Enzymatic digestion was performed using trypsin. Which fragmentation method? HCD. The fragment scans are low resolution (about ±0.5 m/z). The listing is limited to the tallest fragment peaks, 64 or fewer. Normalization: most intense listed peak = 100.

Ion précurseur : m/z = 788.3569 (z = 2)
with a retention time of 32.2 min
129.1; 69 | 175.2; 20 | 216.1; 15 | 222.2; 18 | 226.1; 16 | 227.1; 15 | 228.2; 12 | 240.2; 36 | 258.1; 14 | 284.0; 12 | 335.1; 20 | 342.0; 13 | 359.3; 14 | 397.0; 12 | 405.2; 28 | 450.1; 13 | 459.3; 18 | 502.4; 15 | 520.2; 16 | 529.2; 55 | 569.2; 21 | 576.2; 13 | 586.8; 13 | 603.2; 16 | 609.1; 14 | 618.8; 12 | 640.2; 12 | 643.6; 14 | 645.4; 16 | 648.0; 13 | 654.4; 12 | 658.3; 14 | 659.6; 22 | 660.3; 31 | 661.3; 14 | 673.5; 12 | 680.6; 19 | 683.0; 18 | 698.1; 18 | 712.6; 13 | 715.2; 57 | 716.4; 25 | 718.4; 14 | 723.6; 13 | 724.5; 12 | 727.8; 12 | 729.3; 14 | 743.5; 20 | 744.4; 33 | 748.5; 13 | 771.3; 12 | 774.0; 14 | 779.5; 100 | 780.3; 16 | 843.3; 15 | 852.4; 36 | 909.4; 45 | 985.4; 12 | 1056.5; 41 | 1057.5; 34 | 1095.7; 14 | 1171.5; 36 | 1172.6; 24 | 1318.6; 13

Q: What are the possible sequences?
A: EKFDFGHWGHC[Carbamidomethyl]R
Estimated confidence: 90%
Lower-ranked matches: none

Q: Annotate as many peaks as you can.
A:
175.2: y1
240.2: b2-H2O
258.1: b2
335.1: y2
405.2: b3
520.2: b4
529.2: y4
715.2: y5
779.5: parent-H2O++
843.3: b7-H2O
852.4: y6
909.4: y7
1056.5: y8
1057.5: y8 M+1
1171.5: y9
1172.6: y9 M+1
1318.6: y10

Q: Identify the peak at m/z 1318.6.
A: m/z 1318.6 = y10; the last 10 residues (FDFGHWGHCR), charge 1+.

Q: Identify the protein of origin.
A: Sperm-associated acrosin inhibitor (P26461), residues 78 to 89 (shared; other genes: 20).